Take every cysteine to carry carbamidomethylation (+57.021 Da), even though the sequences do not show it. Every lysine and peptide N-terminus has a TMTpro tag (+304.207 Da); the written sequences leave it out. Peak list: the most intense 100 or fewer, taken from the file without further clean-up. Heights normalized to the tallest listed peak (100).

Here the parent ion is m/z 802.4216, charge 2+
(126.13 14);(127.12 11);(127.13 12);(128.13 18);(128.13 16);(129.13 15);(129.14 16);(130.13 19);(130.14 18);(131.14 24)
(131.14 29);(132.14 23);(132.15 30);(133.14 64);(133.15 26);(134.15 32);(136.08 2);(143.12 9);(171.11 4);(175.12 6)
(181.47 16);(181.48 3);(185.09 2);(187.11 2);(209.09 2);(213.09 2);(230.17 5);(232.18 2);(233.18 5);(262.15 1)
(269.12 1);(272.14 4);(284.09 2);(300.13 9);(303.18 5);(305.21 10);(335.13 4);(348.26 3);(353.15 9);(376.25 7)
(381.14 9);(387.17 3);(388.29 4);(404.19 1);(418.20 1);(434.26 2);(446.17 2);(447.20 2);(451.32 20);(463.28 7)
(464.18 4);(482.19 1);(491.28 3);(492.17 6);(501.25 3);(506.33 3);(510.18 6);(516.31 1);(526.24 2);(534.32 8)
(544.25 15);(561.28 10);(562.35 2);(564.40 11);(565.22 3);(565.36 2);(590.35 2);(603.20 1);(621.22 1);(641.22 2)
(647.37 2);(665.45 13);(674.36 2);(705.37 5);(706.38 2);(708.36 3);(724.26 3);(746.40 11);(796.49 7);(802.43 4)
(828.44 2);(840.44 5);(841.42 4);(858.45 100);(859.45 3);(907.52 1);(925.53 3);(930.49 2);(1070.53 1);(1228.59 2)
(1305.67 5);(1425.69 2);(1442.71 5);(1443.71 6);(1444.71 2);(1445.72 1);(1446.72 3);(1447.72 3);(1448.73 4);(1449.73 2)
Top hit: ASAPDPSIPW[Oxidation]SR
Certainty: fair, 75%
Peak annotations: 858.45 y7 | 133.14 reporter | 134.15 reporter | 132.15 reporter | 131.14 reporter | 133.15 reporter | 131.14 reporter | 132.14 reporter | 130.13 reporter | 128.13 reporter | 130.14 reporter | 129.14 reporter | 128.13 reporter | 129.13 reporter | 544.25 y4-NH3 | 126.13 reporter | 127.13 reporter | 746.40 b5 | 127.12 reporter | 561.28 y4 | 305.21 tag ion | 300.13 int. PW[Oxidation] | 534.32 b3 | 463.28 b2 | 376.25 b1 | 175.12 y1 | 840.44 y7-H2O | 272.14 int. PW[Oxidation]-CO | 841.42 y7-NH3 | 802.43 precursor++ | 348.26 a1 | 859.45 y7 13C | 387.17 int. PW[Oxidation]S | 506.33 a3 | 447.20 y3-NH3 | 930.49 b7 | 213.09 int. PD | 674.36 y5 | 185.09 int. PS | 1228.59 y11 | 1070.53 y9 | 262.15 y2 | 516.31 b3-H2O

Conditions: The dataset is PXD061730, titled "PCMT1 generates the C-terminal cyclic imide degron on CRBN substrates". Organisms in this study: Homo sapiens and Mus musculus. The study tests whether the enzyme PCMT1 forms the C-terminal cyclic imide degron recognised by cereblon (CRBN), and how PCMT1 and CRBN regulate substrates such as GLUL and PPA1. The deposited runs are high-pH fractions of one TMT-multiplexed proteome of hippocampus from wild-type and Crbn knockout mice, with 4 mice per genotype. Recorded for this sample: run type: fraction series; material: hippocampus; tmt channels: wild type and Crbn knockout mice (4 each); fraction: 7. The peptides come from proteins digested with trypsin. Acquisition details: instrument Orbitrap Eclipse, fragmentation HCD.